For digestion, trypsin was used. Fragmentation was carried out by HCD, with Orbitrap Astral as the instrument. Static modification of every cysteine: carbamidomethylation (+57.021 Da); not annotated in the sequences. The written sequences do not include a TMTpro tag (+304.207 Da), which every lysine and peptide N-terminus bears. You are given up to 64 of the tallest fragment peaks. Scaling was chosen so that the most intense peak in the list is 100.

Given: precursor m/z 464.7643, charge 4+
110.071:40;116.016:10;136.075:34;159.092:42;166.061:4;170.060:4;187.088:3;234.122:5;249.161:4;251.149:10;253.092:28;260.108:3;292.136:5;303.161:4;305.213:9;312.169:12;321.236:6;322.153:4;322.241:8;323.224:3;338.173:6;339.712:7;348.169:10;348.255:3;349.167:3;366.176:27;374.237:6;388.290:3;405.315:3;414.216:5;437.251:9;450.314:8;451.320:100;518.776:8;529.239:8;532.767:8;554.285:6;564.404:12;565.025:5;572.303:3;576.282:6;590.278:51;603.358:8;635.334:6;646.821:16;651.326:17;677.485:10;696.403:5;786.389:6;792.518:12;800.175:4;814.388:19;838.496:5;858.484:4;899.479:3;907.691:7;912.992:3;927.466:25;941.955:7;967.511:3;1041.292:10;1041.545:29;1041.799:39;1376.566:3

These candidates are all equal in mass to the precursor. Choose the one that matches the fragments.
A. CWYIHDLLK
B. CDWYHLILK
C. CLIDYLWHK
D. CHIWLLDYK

Candidate A. How many b and y ions match? 12 for A, 6 for B, 2 for C and 2 for D.

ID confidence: confident
Ions assigned: 451.320 -> y1; 590.278 -> b6^2; 159.092 -> Imm-W; 110.071 -> Imm-H; 136.075 -> Imm-Y; 253.092 -> int(HD); 366.176 -> int(IHD); 927.466 -> b4; 814.388 -> b3; 651.326 -> b2; 646.821 -> b7^2; 564.404 -> y2; 792.518 -> y4; 251.149 -> int(IH); 677.485 -> y3; 305.213 -> cleaved tag; 437.251 -> a1; 603.358 -> y7^2; 529.239 -> int(YIHD); 532.767 -> b5^2; 786.389 -> a3; 696.403 -> y8^2; 899.479 -> a4